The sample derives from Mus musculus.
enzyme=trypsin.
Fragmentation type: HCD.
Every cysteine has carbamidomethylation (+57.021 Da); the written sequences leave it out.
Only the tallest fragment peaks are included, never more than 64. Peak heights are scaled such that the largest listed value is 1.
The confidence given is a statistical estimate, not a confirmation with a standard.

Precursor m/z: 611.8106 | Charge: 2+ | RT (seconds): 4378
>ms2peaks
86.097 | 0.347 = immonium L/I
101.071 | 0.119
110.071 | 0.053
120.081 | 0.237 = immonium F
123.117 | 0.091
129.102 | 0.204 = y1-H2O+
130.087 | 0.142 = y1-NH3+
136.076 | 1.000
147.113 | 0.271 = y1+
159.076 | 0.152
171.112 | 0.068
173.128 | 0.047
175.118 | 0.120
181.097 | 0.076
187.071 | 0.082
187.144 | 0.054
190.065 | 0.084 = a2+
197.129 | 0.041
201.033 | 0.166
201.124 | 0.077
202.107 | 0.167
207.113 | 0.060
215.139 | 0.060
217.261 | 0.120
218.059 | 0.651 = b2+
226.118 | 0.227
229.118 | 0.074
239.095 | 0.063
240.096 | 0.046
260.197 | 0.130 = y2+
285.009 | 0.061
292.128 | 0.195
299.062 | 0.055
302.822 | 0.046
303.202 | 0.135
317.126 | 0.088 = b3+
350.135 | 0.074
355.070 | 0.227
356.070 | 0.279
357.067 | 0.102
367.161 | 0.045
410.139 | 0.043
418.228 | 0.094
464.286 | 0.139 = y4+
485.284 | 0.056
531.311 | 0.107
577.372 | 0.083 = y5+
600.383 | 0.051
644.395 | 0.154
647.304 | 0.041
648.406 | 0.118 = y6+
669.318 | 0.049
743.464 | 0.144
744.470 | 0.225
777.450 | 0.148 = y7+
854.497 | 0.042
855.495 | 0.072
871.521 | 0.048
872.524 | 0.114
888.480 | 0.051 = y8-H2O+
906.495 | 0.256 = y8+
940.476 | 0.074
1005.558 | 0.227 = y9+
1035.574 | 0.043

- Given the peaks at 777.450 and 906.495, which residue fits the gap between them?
  gap=129.045; residue=glutamate (E); residue mass=129.043

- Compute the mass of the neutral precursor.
  1221.607 Da [(m/z − 1.00728) × 2].

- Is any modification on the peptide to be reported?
  The answer is no.

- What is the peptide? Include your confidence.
  GCVEEALGFLK (prob. 99%)

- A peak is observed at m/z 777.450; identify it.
  That's y7+ at m/z 777.450, in other words the last 7 residues (EALGFLK), charge 1+.

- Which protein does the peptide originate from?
  Interferon induced protein with tetratricopeptide repeats 1B like 2 (Ifit1bl2, Q3U687), residues 263 to 273.

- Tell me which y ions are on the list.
  y1, y2, y4, y5, y6, y7, y8 and y9.

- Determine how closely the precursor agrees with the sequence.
  Calc. m/z 611.8105, error +0.2 ppm.